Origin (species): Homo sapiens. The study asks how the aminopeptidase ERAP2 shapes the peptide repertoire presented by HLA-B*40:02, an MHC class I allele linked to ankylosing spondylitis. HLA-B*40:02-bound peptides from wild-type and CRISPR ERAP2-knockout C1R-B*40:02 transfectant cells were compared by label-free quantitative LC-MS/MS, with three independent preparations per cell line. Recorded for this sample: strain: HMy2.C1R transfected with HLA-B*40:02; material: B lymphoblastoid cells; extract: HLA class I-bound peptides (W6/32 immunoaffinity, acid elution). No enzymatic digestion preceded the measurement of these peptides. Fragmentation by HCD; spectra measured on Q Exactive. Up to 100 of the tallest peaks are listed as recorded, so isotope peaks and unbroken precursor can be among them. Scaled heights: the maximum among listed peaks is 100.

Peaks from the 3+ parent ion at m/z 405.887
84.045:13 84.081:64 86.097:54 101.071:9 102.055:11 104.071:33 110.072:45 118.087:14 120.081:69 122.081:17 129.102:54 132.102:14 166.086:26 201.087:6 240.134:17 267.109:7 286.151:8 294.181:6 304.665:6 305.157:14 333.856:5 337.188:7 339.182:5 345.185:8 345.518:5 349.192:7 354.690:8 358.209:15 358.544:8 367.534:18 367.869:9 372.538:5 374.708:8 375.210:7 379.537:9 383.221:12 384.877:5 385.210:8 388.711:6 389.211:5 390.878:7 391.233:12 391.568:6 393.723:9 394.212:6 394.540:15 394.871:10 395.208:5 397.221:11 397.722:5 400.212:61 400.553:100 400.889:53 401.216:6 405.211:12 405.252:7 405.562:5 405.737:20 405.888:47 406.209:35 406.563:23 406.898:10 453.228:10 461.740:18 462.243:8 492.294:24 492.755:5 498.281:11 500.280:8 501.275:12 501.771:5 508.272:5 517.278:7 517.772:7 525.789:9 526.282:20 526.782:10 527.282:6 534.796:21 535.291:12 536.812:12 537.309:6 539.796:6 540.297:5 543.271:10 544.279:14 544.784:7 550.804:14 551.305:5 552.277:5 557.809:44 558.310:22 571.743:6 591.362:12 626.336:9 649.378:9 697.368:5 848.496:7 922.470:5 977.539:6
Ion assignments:
166.09,y_1
294.18,y_2
337.19,y_5²⁺
544.28,y_8²⁺
397.22,b_6²⁺
922.47,b_7
461.74,b_7²⁺
525.79,b_8²⁺
405.21,y_3-H2O
240.13,b_2-H2O
388.71,b_6-NH3²⁺
453.23,b_7-NH3²⁺
517.28,b_8-NH3²⁺
400.21,precursor-NH3³⁺
405.89,precursor³⁺
84.05,E-H2O immonium
84.08,K-NH3 immonium
86.10,L/I immonium
102.06,E immonium
110.07,H immonium
120.08,F immonium
389.21,b_6-NH3²⁺ 13C
397.72,b_6²⁺ 13C
462.24,b_7²⁺ 13C
544.78,y_8²⁺ 13C
First choice: KERELHEKF, probability 0.99
Calculated monoisotopic mass: 1214.6408 Da
Explained intensity: 35%
Backbone bonds with an ion: 5 of 8
From protein: Septin-8 (SEPTIN8, Q92599)
Position in protein: 362-370
Measured neutral mass: 1214.639 Da
Order not shown by the fragments: E2-E4, L5-H6